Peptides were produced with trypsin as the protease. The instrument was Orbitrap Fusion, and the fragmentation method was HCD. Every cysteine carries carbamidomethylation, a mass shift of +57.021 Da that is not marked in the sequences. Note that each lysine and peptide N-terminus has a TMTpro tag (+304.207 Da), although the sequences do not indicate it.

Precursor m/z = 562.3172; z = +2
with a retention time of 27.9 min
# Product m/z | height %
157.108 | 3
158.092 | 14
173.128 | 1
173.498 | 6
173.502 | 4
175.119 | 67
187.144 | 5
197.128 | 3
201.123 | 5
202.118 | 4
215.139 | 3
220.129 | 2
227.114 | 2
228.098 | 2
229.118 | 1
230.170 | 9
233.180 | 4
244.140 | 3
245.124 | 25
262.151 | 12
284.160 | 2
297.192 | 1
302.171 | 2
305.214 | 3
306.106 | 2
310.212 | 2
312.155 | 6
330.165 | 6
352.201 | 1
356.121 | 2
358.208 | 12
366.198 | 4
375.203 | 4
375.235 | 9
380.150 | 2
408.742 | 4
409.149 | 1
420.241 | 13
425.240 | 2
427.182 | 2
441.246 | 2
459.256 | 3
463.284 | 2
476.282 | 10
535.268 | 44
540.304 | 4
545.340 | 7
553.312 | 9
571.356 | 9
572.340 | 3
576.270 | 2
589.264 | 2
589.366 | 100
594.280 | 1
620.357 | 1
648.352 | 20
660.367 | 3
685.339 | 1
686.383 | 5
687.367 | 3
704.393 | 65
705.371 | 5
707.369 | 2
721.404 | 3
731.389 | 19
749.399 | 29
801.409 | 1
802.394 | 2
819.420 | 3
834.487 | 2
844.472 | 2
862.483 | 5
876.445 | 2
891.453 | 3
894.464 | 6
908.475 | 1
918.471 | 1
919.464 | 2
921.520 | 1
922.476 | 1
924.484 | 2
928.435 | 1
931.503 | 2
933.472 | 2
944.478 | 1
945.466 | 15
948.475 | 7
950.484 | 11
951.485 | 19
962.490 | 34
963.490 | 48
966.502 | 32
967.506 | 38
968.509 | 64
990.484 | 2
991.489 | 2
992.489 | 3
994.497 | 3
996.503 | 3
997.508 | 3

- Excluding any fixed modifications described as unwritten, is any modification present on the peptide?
  Modifications to report: none.

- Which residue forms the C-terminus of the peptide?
  Arginine, symbol R.

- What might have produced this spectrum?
  DDLTLSR
P(correct): 99%
Also possible: none

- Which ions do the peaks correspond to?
  157.108 y1-H2O, 158.092 y1-NH3, 173.128 int(LS-CO), 175.119 y1, 187.144 int(LT-CO), 197.128 int(LT-H2O), 201.123 int(LS), 215.139 int(LT), 229.118 int(DL), 244.140 y2-H2O, 245.124 y2-NH3, 262.151 y2, 284.160 int(TLS-H2O), 302.171 int(TLS), 305.214 cleaved tag, 312.155 int(DLT-H2O), 330.165 int(DLT), 358.208 y3-NH3, 375.235 y3, 420.241 b1, 459.256 y4-NH3, 476.282 y4, 535.268 b2, 553.312 precursor-H2O++, 571.356 y5-H2O, 572.340 y5-NH3, 589.366 y5, 620.357 a3, 648.352 b3, 686.383 y6-H2O, 687.367 y6-NH3, 704.393 y6, 721.404 a4, 731.389 b4-H2O, 749.399 b4, 834.487 a5, 844.472 b5-H2O, 862.483 b5, 931.503 b6-H2O

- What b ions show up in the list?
  b1, b2, b3, b4 and b5.

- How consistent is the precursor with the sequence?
  theoretical_mz=562.3175; error=-0.6 ppm.

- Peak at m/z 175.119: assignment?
  The peak at m/z 175.119 comes from y1, that is, the last residue (R), charge 1+.